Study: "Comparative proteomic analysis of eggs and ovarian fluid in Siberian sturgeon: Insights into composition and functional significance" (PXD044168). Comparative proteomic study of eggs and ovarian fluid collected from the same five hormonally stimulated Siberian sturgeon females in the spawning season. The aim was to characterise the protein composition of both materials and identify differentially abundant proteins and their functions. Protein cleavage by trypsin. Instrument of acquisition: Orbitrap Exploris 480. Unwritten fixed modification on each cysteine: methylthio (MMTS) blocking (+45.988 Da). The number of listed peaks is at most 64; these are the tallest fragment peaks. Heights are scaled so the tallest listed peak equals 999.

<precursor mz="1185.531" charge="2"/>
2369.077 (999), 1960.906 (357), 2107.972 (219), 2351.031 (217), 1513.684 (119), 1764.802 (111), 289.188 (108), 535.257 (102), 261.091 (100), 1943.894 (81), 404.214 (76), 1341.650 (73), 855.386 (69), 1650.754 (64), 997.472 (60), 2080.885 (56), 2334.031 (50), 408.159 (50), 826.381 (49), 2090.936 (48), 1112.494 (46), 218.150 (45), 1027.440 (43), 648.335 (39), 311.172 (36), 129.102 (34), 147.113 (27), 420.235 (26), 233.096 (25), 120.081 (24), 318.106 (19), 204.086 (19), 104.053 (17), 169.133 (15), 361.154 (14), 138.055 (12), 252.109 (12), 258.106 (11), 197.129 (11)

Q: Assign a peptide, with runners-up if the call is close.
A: M[+15.9949]DFPVNHGDTKDDSFIMDAAK [0.90]

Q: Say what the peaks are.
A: {"104.053": "imm M", "120.081": "imm F", "129.102": "y1-H2O", "147.113": "y1", "169.133": "internal PV-CO", "197.129": "internal PV", "218.150": "y2", "252.109": "internal NH", "289.188": "y3", "311.172": "internal PVN", "404.214": "y4", "535.257": "y5", "648.335": "y6", "997.472": "y9", "1112.494": "y10", "1341.650": "y12", "1513.684": "y14", "1650.754": "y15", "1764.802": "y16", "1943.894": "y18-NH3", "1960.906": "y18", "2090.936": "y19-NH3", "2107.972": "y19"}

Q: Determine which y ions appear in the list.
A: y1, y2, y3, y4, y5, y6, y9, y10, y12, y14, y15, y16, y18 and y19.

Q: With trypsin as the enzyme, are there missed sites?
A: Yes: after K11 (1 in all).

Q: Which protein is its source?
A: Ubiquitin carboxyl-terminal hydrolase (Uchl1, A0AAD8LV68, Acipenser oxyrinchus), residues 181 to 201.